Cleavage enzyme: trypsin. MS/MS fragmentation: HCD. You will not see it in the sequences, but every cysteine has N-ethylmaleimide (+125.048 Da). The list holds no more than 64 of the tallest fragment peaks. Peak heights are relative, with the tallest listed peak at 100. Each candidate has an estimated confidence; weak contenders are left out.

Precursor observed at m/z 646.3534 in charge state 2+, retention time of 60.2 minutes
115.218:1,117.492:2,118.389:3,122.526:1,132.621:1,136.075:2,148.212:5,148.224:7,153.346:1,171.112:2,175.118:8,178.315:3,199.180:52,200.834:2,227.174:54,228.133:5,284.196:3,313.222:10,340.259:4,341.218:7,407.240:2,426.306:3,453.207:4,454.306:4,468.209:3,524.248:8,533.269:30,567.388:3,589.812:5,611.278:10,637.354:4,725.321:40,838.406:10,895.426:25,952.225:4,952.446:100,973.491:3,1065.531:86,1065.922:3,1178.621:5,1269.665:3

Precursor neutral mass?
Take the m/z, subtract 1.00728, multiply what remains by 2, and you get 1290.692 Da.

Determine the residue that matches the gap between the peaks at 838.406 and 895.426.
The residue mass of glycine (G) is 57.021, which matches the gap of 57.020.

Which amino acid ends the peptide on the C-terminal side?
Arginine, written R.

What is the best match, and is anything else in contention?
LLLGGINSAYDR
Match probability: 99%
Next best: none found

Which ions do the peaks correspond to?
{"136.075": "imm(Y)", "171.112": "internal LG", "175.118": "y1", "199.180": "a2", "227.174": "b2", "228.133": "internal IN", "284.196": "internal LLG", "340.259": "b3", "341.218": "internal LLGG", "426.306": "a5", "453.207": "y3", "454.306": "b5", "468.209": "y9-17(2+)", "524.248": "y4", "533.269": "y10(2+)", "567.388": "b6", "589.812": "y11(2+)", "611.278": "y5", "637.354": "p-18(2+)", "725.321": "y6", "838.406": "y7", "895.426": "y8", "952.446": "y9", "1065.531": "y10", "1178.621": "y11"}

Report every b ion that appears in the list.
b2, b3, b5 and b6.

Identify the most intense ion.
For m/z 952.446, the assignment is y9: the last 9 residues (GGINSAYDR), charge 1+.

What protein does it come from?
VWFA domain-containing protein (AAT19DRAFT_10659, A0A2S9ZZD5, Rhodotorula toruloides), residues 374 to 385; it is shared, with other genes numbering 3.

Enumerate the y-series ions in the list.
y1, y3, y4, y5, y6, y7, y8, y9, y10 and y11.